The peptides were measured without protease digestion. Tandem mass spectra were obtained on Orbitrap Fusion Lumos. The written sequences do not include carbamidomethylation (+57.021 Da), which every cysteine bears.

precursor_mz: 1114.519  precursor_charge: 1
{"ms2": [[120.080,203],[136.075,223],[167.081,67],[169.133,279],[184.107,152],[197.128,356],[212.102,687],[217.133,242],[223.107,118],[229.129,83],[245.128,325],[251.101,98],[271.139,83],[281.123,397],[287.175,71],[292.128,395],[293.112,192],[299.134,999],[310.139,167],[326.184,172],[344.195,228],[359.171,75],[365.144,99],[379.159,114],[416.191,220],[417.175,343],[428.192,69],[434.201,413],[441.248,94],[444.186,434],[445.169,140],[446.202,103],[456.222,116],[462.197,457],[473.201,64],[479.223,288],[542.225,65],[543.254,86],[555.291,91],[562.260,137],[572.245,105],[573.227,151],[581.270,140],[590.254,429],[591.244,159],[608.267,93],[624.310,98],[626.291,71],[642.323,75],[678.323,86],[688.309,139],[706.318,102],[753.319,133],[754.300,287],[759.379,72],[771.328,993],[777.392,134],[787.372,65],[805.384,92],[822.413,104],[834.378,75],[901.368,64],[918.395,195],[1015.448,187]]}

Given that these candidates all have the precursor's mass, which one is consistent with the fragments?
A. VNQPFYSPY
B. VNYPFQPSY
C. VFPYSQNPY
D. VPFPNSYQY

Option: D; peptide: VPFPNSYQY.

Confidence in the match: 0.99
Peak identities: 310.139 y(2); 473.201 y(3); 771.328 y(6); 918.395 y(7); 1015.448 y(8); 197.128 b(2); 344.195 b(3); 441.248 b(4); 555.291 b(5); 642.323 b(6); 805.384 b(7); 292.128 y(2)-H2O; 542.225 y(4)-H2O; 753.319 y(6)-H2O; 754.300 y(6)-NH3; 901.368 y(7)-NH3; 624.310 b(6)-H2O; 787.372 b(7)-H2O; 169.133 a(2); 777.392 a(7); 281.123 internal PNS-H2O; 299.134 internal PNS; 359.171 internal FPN; 365.144 internal NSY; 379.159 internal SYQ; 446.202 internal FPNS; 456.222 internal PFPN; 462.197 internal PNSY; 543.254 internal PFPNS; 590.254 internal PNSYQ; 706.318 internal PFPNSY; 120.080 imm F; 136.075 imm Y